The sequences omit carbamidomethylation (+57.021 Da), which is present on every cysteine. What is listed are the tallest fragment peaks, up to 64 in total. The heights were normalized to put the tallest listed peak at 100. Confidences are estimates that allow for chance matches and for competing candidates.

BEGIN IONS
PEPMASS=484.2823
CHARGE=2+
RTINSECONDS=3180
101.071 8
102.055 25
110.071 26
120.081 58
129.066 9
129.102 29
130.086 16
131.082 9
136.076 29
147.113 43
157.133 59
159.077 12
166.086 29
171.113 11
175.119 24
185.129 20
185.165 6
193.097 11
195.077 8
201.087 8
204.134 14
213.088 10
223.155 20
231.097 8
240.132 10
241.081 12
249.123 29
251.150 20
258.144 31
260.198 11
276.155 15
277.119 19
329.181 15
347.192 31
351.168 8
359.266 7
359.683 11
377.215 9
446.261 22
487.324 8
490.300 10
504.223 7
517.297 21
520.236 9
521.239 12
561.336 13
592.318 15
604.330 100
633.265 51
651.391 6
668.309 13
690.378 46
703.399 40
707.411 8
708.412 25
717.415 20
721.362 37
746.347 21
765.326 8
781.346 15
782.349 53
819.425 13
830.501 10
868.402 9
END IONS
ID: HLLSLAEGK [99%]
Modified residues: none
Calculated monoisotopic mass: 966.5498 Da
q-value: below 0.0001
Labelled peaks:
147.113 → y1
204.134 → y2
517.297 → y5
604.330 → y6
717.415 → y7
830.501 → y8
251.150 → b2
129.102 → y1-H2O
130.086 → y1-NH3
223.155 → a2
102.055 → imm E
110.071 → imm H
Probably co-isolated: M[+15.9949]NKNELVSAVAEK, 3+, precursor 483.59. Ions: y2 276.155, y3 347.192, y4 446.261, b4 504.223, b5 633.265, y7 703.399, b6 746.347

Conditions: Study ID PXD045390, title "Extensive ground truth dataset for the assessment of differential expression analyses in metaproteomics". For digestion, trypsin was used. The instrument in this experiment was Orbitrap Exploris 480; ions were fragmented by HCD.